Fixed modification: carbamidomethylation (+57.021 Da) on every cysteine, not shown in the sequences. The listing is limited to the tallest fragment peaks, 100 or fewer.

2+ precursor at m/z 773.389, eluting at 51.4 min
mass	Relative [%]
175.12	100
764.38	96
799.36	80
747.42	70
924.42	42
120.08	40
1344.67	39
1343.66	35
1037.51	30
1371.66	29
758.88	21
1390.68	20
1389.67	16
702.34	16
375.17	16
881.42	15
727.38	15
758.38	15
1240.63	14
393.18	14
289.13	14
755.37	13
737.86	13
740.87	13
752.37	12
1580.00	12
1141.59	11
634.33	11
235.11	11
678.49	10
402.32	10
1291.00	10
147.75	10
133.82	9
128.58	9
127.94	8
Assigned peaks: 120.08 -> F immonium | 175.12 -> y1 | 235.11 -> int. SF | 289.13 -> y2-NH3 | 375.17 -> b4-H2O | 393.18 -> b4 | 634.33 -> y6 | 737.86 -> y14²⁺ | 747.42 -> y7 | 764.38 -> precursor-H2O²⁺ | 799.36 -> b8 | 924.42 -> y9-NH3 | 1037.51 -> y10-NH3 | 1240.63 -> b13 | 1343.66 -> a14 | 1344.67 -> a14 isotope | 1371.66 -> b14
Putative peptide: ASFSVLGDILGSAMR, carrying a sodium ion in place of a proton (+21.982 Da) at an undetermined site 0.40
Measured neutral mass: 1544.763 Da

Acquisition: The sample material stems from Homo sapiens. Sample details: strain: TC-71; material: extracellular vesicles from cell culture medium; health: Ewing sarcoma; medium: IMDM with 10% vesicle-depleted fetal bovine serum; time: 24 h conditioning; extract: RIPA lysate, tryptic digest. Peptides were generated by digestion with trypsin. Mass spectrometer used: Q Exactive.